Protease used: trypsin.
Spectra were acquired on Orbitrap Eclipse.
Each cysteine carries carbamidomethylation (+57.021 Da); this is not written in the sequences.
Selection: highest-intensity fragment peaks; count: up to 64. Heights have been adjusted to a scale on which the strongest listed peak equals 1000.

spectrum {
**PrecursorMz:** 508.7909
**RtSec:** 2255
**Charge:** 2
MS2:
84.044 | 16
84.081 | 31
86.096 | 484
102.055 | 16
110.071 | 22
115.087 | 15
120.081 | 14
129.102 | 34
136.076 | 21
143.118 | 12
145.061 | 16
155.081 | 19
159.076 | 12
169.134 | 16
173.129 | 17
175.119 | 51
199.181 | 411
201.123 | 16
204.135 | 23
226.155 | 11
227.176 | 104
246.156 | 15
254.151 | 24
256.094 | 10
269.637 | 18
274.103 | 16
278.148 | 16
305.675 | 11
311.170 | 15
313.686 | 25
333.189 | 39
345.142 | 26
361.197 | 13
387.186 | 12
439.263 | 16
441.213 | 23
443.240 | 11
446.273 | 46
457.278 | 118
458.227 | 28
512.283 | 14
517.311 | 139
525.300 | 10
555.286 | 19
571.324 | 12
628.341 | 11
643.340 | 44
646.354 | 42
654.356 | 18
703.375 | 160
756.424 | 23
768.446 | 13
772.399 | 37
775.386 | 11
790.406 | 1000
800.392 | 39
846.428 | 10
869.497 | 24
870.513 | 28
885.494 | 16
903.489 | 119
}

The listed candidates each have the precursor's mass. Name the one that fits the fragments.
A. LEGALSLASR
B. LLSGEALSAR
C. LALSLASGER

Answer: B

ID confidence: almost certain
Peak labels:
  84.044 imm E-H2O
  86.096 imm L/I
  102.055 imm E
  145.061 internal-SG
  159.076 internal-SA
  173.129 internal-LS-CO
  175.119 y1+
  199.181 a2+
  201.123 internal-LS
  227.176 b2+
  246.156 y2+
  256.094 internal-SGE-H2O
  274.103 internal-SGE
  333.189 y3+
  345.142 internal-SGEA
  387.186 internal-LSGE
  443.240 y9-H2O++
  446.273 y4+
  517.311 y5+
  628.341 y6-H2O+
  646.354 y6+
  703.375 y7+
  772.399 y8-H2O+
  790.406 y8+
  903.489 y9+
Likely also present: TKNNPVLIGEPGVGK (3+), giving y2+ 204.135, y5+ 457.278, b5+ 555.286, y7+ 643.340, b6+ 654.356, y8+ 756.424